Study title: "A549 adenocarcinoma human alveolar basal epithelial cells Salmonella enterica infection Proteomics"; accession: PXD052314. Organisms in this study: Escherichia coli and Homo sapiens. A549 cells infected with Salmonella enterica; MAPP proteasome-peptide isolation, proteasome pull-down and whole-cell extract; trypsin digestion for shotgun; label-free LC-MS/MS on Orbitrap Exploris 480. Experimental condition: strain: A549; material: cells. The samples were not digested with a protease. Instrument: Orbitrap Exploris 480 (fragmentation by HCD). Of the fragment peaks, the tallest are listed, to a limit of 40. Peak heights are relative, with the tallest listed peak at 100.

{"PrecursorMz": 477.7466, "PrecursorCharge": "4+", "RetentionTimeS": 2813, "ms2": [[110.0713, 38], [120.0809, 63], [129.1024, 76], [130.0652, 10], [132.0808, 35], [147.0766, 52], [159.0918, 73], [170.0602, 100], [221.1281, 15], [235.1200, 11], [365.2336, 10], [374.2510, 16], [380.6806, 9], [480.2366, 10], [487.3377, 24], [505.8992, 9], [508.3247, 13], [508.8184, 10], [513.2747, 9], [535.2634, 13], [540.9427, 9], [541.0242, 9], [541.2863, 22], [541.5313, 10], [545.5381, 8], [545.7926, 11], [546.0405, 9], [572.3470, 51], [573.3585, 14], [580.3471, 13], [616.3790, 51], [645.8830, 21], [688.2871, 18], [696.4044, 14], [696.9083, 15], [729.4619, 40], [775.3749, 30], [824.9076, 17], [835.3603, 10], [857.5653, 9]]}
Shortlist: {"SDRAEEFKKLNCQVIGA": "90%"}
Formula: C81H134N24O27S | Precursor error: +0.1 ppm | Share of listed intensity explained: 19% | Backbone bonds with an ion: 5 of 16 | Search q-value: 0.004 | From protein: Peroxiredoxin-1 (PRDX1, Q06830) | Organism: Homo sapiens
Annotated peaks:
- immonium F, 120.0809
- y2+, 147.0766
- b6+, 688.2871
- b13++, 775.3749
- b14++, 824.9076
- b7+, 835.3603